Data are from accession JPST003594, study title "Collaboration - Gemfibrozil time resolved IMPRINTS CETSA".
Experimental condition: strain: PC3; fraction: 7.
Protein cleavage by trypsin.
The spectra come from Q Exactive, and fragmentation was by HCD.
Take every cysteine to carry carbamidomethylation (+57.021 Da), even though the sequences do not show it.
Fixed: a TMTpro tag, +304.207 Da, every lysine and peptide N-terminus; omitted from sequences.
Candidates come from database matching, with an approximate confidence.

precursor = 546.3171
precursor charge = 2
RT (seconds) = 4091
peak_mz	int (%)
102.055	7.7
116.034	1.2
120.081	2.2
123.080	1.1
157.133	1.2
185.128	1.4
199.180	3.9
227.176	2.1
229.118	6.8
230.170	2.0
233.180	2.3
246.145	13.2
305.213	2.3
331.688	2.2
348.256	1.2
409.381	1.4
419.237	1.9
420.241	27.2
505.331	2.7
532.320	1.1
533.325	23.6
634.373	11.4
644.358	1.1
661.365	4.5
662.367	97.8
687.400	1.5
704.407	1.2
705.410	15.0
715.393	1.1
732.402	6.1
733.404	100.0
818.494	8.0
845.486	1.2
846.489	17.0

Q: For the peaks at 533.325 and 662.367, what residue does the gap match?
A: The interval measures 129.042 and matches glutamate (E), residue mass 129.043.

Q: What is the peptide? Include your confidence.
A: DLEALLN (prob. 0.98)

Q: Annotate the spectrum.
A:
mz,ion
246.145,y2
420.241,b1
533.325,b2
662.367,b3
733.404,b4
846.489,b5
116.034,y1-17
229.118,y2-17
644.358,b3-18
715.393,b4-18
505.331,a2
634.373,a3
705.410,a4
818.494,a5
157.133,internal AL-28
185.128,internal AL
199.180,internal LL-28
227.176,internal LL
102.055,imm. E
305.213,cleaved tag

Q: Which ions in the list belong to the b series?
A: b1, b2, b3, b4 and b5.